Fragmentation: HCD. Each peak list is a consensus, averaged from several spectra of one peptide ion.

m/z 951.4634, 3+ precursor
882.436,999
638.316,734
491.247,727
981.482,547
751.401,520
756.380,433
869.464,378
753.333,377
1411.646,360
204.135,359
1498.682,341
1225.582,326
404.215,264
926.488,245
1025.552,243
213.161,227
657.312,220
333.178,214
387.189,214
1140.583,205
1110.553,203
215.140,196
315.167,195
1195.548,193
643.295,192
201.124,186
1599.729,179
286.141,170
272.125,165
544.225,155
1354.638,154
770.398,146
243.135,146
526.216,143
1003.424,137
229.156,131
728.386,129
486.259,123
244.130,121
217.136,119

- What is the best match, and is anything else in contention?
  1. LVEGDELIGVDLTSGEDEVMLFSAEGK (0.99)

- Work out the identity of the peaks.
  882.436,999 [y8]
638.316,734 [y6]
491.247,727 [y5]
981.482,547 [none]
751.401,520 [y7]
756.380,433 [b7]
869.464,378 [b8]
753.333,377 [none]
1411.646,360 [y13]
204.135,359 [y2]
1498.682,341 [y14]
1225.582,326 [y11]
404.215,264 [y4]
926.488,245 [b9]
1025.552,243 [b10]
213.161,227 [b2]
657.312,220 [none]
333.178,214 [y3]
387.189,214 [y4-NH3]
1140.583,205 [b11]
1110.553,203 [y10]
215.140,196 [internal LT]
315.167,195 [y3-H2O]
1195.548,193 [none]
643.295,192 [b6]
201.124,186 [none]
1599.729,179 [y15]
286.141,170 [internal VEG]
272.125,165 [internal GVD]
544.225,155 [none]
1354.638,154 [none]
770.398,146 [none]
243.135,146 [internal EL]
526.216,143 [none]
1003.424,137 [none]
229.156,131 [none]
728.386,129 [a7]
486.259,123 [none]
244.130,121 [none]
217.136,119 [none]

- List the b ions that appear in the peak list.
  b2, b6, b7, b8, b9, b10 and b11.

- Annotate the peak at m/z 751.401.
  Ion: y7. m/z: 751.401. Corresponds to the last 7 residues (LFSAEGK), charge 1+.